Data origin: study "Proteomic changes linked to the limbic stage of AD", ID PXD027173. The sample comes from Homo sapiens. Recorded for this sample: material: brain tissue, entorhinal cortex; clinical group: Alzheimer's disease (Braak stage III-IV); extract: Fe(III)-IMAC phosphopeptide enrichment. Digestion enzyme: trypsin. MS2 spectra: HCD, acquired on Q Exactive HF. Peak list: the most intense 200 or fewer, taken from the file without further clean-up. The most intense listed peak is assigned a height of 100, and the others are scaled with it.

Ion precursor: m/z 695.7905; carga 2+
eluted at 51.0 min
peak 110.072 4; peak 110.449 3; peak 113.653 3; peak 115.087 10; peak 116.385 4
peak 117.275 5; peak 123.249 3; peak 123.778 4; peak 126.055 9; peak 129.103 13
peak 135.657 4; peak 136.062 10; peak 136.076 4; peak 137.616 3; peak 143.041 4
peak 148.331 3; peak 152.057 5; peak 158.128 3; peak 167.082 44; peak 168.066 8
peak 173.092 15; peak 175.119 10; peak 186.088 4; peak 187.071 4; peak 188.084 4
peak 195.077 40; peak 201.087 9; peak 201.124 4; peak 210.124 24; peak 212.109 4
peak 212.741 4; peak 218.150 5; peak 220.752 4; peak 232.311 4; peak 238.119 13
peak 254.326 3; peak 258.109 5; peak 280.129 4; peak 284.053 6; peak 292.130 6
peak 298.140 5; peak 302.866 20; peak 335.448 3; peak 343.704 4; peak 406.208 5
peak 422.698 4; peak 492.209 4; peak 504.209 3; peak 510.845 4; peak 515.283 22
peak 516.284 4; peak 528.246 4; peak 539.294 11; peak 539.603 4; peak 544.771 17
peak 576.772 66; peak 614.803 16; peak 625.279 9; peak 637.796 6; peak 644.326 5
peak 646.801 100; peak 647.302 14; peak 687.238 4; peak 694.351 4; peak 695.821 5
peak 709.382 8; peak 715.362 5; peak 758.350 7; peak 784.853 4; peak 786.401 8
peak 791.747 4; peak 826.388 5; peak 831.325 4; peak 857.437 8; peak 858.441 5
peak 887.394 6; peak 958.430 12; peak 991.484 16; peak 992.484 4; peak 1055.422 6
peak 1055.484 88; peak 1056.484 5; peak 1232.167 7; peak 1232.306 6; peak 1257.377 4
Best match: AS[Phospho]PPAESM[Oxidation]SVYR
Probability: 99%
Molecular formula: C55H88N15O23PS
Theoretical neutral mass: 1389.5636 Da
Precursor error: +2.1 ppm
Matched intensity: 44%
Bond coverage: 6 of 11
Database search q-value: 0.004
Source protein: Protein TANC2 (TANC2, Q9HCD6)
Position in protein: 1544-1555
Protein's organism: Homo sapiens
Fragment annotation: y1 (175.12) | y6 (758.35) | y7 (887.39) | y8 (958.43) | y9 (1055.48) | y9++ (528.25) | y10++ (576.77) | y6-CH4SO (694.35) | y9-CH4SO (991.48) | y10-CH4SO++ (544.77) | b3-H3PO4 (238.12) | b5-H3PO4 (406.21) | precursor-H3PO4++ (646.80) | int(PAE-H2O) (280.13) | int(PAE) (298.14) | imm Y (136.08) | precursor-H3PO4++ isotope (647.30) | y9-CH4SO isotope (992.48) | y9 isotope (1056.48)